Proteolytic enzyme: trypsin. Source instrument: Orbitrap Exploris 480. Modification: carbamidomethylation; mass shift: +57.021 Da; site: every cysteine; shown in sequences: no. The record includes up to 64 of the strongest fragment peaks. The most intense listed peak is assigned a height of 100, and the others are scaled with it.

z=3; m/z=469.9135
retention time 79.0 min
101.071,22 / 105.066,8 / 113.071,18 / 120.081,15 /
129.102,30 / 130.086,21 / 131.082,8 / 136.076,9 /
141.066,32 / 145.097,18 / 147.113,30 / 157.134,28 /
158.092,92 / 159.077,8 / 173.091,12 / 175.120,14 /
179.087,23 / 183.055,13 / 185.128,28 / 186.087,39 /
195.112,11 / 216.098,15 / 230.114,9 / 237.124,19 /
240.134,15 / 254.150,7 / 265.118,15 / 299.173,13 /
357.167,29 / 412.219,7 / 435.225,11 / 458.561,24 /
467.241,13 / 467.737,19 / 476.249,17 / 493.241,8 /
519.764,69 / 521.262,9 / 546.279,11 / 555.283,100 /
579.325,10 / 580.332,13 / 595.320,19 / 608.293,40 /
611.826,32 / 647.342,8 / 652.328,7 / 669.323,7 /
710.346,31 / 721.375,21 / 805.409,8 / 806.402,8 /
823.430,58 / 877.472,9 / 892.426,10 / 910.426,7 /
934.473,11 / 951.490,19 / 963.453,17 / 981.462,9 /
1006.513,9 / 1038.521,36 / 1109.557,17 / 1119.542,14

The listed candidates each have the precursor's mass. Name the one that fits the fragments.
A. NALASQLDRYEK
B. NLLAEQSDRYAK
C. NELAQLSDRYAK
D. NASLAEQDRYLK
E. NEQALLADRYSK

Chosen: A (NALASQLDRYEK).

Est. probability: 99%
Explained peaks: 101.071 -> Imm-Q; 129.102 -> y1-H2O; 130.086 -> y1-NH3; 131.082 -> int(AS-CO); 136.076 -> Imm-Y; 141.066 -> int(AS-H2O); 147.113 -> y1; 157.134 -> int(AL-CO); 158.092 -> a2; 159.077 -> int(AS); 185.128 -> int(AL); 186.087 -> b2; 216.098 -> int(SQ); 299.173 -> b3; 412.219 -> y6^2+; 467.241 -> y7-H2O^2+; 467.737 -> y7-NH3^2+; 476.249 -> y7^2+; 519.764 -> y8^2+; 546.279 -> y9-H2O^2+; 555.283 -> y9^2+; 595.320 -> y4; 611.826 -> y10^2+; 647.342 -> y11^2+; 710.346 -> y5; 806.402 -> y6-NH3; 823.430 -> y6; 951.490 -> y7; 1038.521 -> y8; 1109.557 -> y9